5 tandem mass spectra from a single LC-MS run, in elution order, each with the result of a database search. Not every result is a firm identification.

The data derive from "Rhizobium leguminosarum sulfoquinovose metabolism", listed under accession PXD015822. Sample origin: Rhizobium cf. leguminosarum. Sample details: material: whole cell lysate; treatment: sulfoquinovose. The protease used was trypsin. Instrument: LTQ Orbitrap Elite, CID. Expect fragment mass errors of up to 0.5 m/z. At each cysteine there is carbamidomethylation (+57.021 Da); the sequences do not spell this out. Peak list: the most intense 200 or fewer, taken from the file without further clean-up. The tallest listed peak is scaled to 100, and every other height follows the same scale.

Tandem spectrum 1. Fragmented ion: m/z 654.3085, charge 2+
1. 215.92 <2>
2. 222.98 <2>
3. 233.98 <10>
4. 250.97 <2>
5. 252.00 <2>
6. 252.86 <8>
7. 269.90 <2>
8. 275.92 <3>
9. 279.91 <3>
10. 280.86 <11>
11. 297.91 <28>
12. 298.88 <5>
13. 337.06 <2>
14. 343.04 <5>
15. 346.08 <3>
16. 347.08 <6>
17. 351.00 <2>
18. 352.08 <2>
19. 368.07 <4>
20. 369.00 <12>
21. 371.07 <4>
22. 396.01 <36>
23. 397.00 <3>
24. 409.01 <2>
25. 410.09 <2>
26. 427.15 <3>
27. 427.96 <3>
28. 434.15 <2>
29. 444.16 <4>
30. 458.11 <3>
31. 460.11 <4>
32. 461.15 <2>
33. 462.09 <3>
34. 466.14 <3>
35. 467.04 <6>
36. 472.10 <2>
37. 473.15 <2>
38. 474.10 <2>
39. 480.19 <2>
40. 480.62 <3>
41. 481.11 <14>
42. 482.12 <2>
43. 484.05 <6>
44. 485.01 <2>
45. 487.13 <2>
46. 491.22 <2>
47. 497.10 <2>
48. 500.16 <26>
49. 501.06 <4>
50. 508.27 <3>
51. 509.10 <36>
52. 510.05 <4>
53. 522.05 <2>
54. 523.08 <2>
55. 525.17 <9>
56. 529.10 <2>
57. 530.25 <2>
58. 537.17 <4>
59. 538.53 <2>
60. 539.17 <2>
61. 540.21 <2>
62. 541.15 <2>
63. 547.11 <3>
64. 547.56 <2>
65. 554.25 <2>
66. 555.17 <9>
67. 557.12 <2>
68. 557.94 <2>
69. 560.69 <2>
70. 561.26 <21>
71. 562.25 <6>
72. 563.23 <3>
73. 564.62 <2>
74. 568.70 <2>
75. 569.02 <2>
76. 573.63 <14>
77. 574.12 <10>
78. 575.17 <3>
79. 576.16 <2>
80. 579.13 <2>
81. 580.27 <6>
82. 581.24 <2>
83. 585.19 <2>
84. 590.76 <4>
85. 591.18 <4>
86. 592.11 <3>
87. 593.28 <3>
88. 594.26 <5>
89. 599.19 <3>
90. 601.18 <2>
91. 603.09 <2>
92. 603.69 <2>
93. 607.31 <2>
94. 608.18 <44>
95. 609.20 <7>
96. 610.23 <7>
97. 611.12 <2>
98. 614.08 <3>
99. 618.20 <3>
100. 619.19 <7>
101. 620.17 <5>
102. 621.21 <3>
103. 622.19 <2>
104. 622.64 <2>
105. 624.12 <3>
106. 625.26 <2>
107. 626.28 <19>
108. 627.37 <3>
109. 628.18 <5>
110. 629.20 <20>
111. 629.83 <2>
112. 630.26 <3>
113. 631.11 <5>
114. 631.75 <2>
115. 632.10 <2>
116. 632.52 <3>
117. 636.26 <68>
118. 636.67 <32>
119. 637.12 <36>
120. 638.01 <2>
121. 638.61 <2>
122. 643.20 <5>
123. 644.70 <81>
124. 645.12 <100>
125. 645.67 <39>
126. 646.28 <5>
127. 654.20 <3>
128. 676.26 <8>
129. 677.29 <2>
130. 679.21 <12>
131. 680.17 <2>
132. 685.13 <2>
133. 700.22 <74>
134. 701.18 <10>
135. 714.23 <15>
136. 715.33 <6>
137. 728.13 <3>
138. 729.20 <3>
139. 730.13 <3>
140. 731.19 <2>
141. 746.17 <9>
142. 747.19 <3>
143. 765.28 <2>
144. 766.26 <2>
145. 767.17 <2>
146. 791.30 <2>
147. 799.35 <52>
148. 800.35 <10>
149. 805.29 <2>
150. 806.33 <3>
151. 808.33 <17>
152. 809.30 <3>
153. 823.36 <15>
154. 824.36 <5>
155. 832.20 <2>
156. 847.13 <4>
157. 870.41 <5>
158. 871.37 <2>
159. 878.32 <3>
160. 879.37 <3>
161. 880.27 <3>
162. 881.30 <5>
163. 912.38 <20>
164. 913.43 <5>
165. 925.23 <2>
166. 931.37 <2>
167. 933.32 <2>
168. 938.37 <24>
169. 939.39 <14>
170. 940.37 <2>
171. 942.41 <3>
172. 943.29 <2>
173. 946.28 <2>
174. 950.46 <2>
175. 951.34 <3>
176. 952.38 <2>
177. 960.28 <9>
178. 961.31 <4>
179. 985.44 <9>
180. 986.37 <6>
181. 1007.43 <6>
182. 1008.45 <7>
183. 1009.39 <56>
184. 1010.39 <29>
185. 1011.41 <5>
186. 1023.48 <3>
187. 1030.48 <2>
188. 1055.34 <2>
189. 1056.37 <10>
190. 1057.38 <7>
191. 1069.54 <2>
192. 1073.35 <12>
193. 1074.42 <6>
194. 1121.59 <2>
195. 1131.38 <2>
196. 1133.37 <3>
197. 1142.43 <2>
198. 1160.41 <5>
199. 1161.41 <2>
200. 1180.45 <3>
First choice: CHADFDTLLSK via the M+1 peak (0.99)
Share of listed intensity explained: 27%
Peak annotations: 233.98 y2; 297.91 b2; 347.08 y3; 369.00 b3; 466.14 b4-H2O; 484.05 b4; 485.01 b4 iso1; 561.26 y5; 562.25 y5 iso1; 573.63 y10++; 631.11 b5; 645.12 parent-H2O++; 676.26 y6; 677.29 y6 iso1; 728.13 b6-H2O; 746.17 b6; 747.19 b6 iso1; 806.33 y7-NH3; 823.36 y7; 824.36 y7 iso1; 847.13 b7; 938.37 y8; 939.39 y8 iso1; 960.28 b8; 961.31 b8 iso1; 1009.39 y9; 1010.39 y9 iso1; 1055.34 b9-H2O; 1073.35 b9; 1074.42 b9 iso1; 1160.41 b10; 1161.41 b10 iso1

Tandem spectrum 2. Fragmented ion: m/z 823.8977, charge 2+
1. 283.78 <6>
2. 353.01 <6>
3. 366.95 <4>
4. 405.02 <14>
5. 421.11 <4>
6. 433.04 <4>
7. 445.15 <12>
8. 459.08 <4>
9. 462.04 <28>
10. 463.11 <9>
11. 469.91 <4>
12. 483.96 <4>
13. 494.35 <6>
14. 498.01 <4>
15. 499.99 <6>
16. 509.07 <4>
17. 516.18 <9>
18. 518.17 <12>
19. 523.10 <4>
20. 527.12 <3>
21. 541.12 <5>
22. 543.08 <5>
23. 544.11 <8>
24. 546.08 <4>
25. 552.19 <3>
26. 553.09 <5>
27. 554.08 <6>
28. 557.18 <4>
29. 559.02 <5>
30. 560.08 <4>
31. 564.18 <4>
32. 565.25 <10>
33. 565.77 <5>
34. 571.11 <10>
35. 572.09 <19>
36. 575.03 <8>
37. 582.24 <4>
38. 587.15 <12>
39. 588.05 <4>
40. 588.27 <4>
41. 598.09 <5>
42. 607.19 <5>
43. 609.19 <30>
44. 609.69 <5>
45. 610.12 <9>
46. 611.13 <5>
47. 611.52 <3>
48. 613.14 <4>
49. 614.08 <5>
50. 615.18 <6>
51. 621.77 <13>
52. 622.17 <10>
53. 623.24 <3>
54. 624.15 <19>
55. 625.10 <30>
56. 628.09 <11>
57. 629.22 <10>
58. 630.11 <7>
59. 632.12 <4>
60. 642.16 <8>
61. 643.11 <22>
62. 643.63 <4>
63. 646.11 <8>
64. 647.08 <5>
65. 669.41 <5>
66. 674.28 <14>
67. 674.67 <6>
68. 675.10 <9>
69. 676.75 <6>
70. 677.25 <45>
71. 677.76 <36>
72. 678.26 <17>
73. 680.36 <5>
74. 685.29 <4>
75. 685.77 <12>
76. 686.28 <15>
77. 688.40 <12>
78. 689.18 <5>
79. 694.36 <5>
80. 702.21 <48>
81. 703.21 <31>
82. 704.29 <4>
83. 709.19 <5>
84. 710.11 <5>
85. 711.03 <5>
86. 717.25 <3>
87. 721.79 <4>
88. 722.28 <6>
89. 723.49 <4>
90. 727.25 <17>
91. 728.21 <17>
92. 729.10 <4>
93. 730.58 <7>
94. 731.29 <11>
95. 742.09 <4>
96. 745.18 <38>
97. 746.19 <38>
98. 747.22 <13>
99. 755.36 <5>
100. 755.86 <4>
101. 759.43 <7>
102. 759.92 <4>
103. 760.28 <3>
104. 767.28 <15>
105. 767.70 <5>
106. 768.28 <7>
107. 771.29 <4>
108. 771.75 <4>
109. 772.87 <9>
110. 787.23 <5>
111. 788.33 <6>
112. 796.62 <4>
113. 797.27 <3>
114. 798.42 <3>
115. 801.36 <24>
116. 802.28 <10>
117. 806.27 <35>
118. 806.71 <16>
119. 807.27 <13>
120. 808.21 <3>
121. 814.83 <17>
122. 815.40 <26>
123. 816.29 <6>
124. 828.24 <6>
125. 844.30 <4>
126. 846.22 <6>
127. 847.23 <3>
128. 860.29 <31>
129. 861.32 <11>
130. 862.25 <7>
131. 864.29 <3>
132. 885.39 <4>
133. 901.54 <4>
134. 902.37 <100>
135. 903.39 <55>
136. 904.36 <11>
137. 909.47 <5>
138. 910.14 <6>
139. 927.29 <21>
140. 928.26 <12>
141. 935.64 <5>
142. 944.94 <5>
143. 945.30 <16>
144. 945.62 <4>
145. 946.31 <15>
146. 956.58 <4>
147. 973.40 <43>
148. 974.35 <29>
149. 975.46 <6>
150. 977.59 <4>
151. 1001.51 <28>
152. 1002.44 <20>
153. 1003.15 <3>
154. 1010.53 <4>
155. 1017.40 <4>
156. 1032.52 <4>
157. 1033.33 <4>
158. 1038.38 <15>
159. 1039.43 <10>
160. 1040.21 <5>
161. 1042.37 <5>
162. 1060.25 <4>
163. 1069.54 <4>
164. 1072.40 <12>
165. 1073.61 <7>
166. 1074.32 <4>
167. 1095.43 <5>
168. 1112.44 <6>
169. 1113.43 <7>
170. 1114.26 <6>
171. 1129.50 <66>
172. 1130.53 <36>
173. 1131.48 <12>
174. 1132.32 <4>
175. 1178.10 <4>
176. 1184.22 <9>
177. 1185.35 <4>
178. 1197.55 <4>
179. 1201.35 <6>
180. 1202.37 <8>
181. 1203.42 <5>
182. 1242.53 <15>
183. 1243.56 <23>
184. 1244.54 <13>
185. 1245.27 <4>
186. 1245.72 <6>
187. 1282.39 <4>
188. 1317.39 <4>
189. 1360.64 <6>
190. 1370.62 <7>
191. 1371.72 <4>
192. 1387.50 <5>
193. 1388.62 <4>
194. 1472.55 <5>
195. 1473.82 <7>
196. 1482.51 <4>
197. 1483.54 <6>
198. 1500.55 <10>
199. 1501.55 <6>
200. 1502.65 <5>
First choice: DATN[Deamidated]DQVTVDAANAIK (0.90)
Share of listed intensity explained: 33%
Peak annotations: 445.15 y4; 499.99 b5-H2O; 516.18 y5; 518.17 b5; 565.25 y11++; 587.15 y6; 588.05 y6 iso1; 628.09 b6-H2O; 646.11 b6; 685.29 y7-NH3; 702.21 y7; 717.25 a7; 727.25 b7-H2O; 745.18 b7; 801.36 y8; 802.28 y8 iso1; 814.83 parent-H2O++; 828.24 b8-H2O; 846.22 b8; 847.23 b8 iso1; 885.39 y9-NH3; 902.37 y9; 903.39 y9 iso1; 927.29 b9-H2O; 945.30 b9; 1001.51 y10; 1002.44 y10 iso1; 1042.37 b10-H2O; 1060.25 b10; 1113.43 b11-H2O; 1129.50 y11; 1130.53 y11 iso1; 1202.37 b12; 1203.42 b12 iso1; 1244.54 y12; 1387.50 b14; 1388.62 b14 iso1; 1483.54 b15-NH3; 1500.55 b15; 1501.55 b15 iso1

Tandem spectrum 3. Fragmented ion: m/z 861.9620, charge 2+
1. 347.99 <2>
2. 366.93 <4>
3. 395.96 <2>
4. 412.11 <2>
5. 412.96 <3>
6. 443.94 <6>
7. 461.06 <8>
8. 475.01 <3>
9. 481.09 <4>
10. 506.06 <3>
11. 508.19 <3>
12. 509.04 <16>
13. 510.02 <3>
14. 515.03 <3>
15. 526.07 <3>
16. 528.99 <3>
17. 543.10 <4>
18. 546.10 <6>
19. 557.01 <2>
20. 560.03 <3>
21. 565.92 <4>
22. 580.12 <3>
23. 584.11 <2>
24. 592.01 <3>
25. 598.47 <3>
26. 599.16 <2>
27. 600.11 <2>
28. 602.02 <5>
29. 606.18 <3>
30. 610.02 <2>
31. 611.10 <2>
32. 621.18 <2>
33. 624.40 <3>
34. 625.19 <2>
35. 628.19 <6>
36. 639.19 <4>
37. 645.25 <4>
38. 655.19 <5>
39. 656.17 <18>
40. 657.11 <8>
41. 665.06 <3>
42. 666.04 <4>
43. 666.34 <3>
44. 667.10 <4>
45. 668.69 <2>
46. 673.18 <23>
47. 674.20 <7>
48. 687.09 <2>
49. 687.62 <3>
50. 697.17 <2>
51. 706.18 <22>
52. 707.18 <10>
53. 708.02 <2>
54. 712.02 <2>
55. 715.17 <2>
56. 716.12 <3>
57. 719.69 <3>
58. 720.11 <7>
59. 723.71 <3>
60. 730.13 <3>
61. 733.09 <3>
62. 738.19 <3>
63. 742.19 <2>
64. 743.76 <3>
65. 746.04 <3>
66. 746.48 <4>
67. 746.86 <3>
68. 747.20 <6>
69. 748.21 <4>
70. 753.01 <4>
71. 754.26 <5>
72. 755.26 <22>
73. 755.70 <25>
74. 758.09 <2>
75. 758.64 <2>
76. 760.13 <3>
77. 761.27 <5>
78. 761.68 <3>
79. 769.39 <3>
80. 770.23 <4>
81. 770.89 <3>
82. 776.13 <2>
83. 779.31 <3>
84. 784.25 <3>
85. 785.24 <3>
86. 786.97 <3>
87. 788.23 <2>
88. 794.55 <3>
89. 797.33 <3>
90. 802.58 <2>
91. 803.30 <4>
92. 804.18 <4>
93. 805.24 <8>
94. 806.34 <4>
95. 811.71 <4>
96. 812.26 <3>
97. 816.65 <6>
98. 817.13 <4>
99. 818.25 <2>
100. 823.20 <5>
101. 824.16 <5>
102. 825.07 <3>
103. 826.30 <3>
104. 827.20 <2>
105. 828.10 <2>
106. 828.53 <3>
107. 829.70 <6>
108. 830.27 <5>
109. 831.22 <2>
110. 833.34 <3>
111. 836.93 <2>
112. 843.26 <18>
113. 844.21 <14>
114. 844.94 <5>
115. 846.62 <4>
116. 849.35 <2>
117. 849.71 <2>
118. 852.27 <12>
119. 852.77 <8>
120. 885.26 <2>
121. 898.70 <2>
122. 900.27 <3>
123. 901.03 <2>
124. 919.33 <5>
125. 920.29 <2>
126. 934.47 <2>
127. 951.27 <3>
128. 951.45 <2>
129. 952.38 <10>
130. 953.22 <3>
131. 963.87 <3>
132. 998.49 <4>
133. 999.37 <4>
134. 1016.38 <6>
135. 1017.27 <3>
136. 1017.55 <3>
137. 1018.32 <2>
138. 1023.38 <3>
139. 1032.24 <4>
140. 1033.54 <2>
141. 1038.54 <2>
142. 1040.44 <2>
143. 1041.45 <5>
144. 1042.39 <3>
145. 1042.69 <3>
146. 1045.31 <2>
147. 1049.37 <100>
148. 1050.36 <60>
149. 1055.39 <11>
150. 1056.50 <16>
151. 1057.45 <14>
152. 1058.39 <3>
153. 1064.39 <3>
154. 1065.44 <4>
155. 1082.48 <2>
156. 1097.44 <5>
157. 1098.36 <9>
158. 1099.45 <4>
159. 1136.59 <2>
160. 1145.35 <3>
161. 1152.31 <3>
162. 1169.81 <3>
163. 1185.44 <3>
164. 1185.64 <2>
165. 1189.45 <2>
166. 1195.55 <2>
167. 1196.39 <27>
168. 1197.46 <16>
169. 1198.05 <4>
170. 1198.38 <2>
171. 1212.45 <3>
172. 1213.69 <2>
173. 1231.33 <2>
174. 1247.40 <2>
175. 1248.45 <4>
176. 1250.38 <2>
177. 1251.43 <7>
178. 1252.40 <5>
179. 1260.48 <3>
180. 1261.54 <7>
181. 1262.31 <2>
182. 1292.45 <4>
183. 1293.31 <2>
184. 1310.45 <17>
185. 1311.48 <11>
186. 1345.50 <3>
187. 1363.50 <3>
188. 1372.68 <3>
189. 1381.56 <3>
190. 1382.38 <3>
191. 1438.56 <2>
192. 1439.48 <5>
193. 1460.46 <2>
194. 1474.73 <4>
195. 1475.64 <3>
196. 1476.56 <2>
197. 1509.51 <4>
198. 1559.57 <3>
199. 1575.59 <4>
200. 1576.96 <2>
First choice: VLAGANFPFVCANLTK via the M+1 peak (0.90)
Share of listed intensity explained: 43%
Peak annotations: 412.11 b5; 509.04 b6-NH3; 510.02 b6-NH3 iso1; 526.07 b6; 546.10 y5; 645.25 a7; 655.19 b7-H2O; 656.17 b7-NH3; 657.11 b7-NH3 iso1; 673.18 b7; 674.20 b7 iso1; 706.18 y6; 707.18 y6 iso1; 755.70 y14++; 770.23 b8; 805.24 y7; 806.34 y7 iso1; 852.27 parent-H2O++; 900.27 b9-NH3; 952.38 y8; 953.22 y8 iso1; 999.37 b10-NH3; 1016.38 b10; 1017.27 b10 iso1; 1049.37 y9; 1050.36 y9 iso1; 1196.39 y10; 1197.46 y10 iso1; 1247.40 b12; 1292.45 y11-H2O; 1293.31 y11-H2O iso1; 1310.45 y11; 1311.48 y11 iso1; 1363.50 y12-H2O; 1381.56 y12; 1382.38 y12 iso1; 1438.56 y13; 1575.59 b15

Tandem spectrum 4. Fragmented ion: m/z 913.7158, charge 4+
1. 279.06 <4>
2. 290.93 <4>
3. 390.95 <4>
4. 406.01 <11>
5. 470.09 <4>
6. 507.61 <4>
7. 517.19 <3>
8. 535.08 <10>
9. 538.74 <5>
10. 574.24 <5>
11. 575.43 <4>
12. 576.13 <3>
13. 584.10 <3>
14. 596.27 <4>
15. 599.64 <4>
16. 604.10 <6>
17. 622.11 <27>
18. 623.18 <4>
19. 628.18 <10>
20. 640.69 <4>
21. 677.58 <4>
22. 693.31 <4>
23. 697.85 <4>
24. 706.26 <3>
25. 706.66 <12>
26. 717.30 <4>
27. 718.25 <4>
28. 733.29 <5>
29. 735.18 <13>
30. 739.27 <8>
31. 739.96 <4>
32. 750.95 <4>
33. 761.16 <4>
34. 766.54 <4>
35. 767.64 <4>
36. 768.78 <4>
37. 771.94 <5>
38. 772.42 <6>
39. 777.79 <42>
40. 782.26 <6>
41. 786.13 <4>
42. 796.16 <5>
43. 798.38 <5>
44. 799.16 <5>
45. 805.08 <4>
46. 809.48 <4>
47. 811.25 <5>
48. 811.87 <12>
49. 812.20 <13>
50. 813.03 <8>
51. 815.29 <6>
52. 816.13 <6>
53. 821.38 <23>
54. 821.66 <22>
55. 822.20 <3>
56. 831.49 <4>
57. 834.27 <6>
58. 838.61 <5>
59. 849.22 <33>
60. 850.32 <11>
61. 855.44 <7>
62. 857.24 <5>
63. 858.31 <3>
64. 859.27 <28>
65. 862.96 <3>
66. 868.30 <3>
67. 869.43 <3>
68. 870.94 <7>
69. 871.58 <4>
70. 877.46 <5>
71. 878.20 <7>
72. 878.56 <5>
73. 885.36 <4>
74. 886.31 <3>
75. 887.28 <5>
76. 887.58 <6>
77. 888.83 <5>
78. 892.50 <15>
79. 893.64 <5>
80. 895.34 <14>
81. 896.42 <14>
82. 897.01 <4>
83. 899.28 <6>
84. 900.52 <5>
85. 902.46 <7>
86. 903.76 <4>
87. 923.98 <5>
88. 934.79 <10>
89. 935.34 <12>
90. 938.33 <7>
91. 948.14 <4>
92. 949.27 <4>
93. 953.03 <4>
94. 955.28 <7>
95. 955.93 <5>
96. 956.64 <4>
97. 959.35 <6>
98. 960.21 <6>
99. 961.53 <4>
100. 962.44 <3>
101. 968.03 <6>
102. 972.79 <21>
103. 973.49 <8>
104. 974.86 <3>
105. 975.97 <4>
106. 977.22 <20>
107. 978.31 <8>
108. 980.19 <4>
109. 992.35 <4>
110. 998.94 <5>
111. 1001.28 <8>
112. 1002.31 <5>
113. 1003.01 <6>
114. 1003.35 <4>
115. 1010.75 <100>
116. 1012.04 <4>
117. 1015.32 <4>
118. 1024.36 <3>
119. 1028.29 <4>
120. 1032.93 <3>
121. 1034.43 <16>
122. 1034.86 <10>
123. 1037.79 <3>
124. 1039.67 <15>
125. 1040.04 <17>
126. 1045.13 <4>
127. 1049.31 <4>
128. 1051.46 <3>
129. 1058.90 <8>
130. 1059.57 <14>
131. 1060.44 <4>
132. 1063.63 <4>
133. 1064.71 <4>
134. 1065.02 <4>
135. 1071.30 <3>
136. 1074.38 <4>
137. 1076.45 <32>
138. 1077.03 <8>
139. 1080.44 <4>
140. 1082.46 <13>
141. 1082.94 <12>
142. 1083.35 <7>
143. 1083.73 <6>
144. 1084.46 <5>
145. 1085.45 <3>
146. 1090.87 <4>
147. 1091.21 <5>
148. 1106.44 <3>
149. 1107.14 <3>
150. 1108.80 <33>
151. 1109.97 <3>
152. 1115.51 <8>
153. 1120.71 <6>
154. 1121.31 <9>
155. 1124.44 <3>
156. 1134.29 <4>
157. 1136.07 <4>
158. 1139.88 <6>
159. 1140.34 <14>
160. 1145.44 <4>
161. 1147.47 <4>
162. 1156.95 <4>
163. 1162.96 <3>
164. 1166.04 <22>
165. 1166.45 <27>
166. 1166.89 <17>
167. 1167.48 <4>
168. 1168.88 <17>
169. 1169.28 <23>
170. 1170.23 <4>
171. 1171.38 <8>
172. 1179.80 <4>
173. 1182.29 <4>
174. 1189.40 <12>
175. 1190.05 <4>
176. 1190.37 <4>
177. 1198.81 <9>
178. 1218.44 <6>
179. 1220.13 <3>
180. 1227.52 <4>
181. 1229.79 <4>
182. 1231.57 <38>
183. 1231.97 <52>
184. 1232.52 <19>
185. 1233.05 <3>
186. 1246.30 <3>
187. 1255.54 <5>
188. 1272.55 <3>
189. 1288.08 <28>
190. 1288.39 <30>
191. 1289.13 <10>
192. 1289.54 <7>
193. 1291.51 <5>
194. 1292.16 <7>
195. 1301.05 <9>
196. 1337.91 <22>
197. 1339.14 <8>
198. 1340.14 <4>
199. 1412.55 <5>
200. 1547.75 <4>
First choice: LADRPGVSAAIFGPLAESHINVDMIVQNISEDGSK via the M+1 peak (0.90) / LADRPGVSAAIFGPLAESHIN[Deamidated]VDMIVQNISEDGSK (0.05)
Share of listed intensity explained: 38%
Peak annotations for the first candidate: 406.01 y4; 535.08 y5; 622.11 y6; 623.18 y6 iso1; 735.18 y7; 777.79 b23+++; 821.38 b24+++; 849.22 y8; 859.27 b25+++; 934.79 b27+++; 938.33 b10; 972.79 b28+++; 977.22 y9; 978.31 y9 iso1; 1010.75 b29+++; 1034.43 b11-NH3; 1039.67 b30+++; 1051.46 b11; 1058.90 b21++; 1076.45 y10; 1108.80 b22++; 1166.45 b23++; 1168.88 b34+++; 1189.40 y11; 1198.81 y22++; 1231.97 b24++; 1255.54 b13; 1288.39 b25++; 1301.05 y24++; 1337.91 b26++

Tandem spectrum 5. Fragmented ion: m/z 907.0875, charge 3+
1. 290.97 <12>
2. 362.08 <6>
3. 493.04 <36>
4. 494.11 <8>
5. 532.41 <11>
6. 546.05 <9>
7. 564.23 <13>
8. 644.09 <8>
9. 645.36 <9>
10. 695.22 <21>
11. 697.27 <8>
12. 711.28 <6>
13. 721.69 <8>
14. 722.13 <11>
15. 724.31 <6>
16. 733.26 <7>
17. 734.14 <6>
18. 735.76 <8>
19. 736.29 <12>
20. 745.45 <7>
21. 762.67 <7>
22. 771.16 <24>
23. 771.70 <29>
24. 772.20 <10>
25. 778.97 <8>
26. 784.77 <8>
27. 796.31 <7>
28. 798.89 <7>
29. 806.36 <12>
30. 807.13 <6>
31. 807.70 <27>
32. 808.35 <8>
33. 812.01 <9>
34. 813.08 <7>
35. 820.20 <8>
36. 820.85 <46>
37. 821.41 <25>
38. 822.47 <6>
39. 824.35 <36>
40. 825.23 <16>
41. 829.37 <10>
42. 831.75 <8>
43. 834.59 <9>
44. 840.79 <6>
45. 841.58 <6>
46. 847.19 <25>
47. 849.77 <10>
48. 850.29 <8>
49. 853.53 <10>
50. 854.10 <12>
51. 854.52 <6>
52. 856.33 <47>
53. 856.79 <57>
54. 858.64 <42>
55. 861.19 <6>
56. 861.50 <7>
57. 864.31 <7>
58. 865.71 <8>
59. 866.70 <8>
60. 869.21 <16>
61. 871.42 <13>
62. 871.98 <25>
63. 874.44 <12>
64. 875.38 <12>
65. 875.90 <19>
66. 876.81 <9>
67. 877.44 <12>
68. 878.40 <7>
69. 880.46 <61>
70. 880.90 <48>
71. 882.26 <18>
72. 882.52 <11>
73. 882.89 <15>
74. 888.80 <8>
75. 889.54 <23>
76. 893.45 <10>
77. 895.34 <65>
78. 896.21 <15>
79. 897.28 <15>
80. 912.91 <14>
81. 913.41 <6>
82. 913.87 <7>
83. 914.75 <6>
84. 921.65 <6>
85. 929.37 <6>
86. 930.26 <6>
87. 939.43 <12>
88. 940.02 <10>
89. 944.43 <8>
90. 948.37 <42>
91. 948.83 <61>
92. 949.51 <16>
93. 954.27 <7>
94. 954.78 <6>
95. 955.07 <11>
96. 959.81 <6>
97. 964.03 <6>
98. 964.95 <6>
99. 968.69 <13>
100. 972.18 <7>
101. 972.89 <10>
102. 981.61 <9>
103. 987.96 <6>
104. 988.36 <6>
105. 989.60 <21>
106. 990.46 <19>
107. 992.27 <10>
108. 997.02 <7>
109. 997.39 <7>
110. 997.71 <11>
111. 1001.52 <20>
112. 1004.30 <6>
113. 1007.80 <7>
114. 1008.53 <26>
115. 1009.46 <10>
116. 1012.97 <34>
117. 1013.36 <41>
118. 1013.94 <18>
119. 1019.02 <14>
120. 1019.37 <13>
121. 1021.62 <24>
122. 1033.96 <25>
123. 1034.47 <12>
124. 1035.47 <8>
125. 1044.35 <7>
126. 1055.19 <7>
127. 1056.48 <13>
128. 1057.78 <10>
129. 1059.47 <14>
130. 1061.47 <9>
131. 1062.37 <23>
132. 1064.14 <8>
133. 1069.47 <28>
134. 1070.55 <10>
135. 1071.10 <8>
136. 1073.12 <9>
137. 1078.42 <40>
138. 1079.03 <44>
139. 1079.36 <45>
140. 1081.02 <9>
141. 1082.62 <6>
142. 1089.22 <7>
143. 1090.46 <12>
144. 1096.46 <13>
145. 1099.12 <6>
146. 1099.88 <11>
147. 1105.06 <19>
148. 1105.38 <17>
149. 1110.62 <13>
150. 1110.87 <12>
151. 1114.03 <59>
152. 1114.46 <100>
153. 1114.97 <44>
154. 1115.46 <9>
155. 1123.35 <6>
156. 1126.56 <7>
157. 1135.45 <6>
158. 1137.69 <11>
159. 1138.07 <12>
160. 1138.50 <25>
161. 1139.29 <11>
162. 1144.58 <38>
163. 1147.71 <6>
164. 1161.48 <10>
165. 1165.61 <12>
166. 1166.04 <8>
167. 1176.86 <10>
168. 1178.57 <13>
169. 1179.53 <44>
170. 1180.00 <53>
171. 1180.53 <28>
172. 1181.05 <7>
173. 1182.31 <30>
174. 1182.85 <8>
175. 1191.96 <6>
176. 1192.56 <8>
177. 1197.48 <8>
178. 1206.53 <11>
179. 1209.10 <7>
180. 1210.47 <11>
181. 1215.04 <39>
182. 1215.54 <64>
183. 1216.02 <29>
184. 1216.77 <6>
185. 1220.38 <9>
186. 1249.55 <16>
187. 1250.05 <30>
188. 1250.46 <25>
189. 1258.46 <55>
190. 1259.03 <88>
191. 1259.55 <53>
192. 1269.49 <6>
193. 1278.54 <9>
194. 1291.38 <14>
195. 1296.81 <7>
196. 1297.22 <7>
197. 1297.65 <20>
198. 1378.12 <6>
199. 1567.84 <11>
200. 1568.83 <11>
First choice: N[Deamidated]GQATACHDISSGGLAVALAEMAMASGK (0.75)
Peak annotations: 290.97 y3; 362.08 y4; 493.04 y5; 494.11 y5 iso1; 564.23 y6; 695.22 y7; 735.76 b15++; 771.16 b16++; 820.85 b17++; 824.35 y8; 825.23 y8 iso1; 856.79 b18++; 882.26 y19++; 895.34 y9; 896.21 y9 iso1; 912.91 b19++; 948.83 b20++; 1008.53 y21++ or y10; 1013.36 b21++; 1069.47 b10 or b22-H2O++; 1078.42 b22++; 1079.36 y11; 1114.46 b23++; 1178.57 y12; 1180.00 b24++; 1215.54 b25++; 1249.55 y13; 1259.03 b26++